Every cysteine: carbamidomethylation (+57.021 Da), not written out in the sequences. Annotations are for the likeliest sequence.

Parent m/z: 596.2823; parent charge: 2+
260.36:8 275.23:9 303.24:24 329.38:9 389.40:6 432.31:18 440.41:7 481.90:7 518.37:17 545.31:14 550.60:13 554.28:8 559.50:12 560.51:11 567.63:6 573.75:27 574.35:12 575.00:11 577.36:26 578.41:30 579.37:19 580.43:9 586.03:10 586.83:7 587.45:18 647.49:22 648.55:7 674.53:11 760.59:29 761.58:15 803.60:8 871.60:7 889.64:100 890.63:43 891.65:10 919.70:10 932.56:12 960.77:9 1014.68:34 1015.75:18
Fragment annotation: 674.53: y5+ | 889.64: y7+ | 275.23: a2+ | 303.24: b2+ or y2+ | 518.37: b4+ or y4+ | 587.45: parent-H2O++ | 890.63: y7+ isotope
Proposed sequence: [+42.0106]-MEQSRSQQR
How sure: 0.55
Runners-up: something unlisted [0.45]

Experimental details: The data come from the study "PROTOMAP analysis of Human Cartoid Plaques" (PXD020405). Source organism: Homo sapiens. Proteolytic enzyme: trypsin. Spectra were acquired by CID fragmentation. Expect fragment mass errors of up to 0.5 m/z.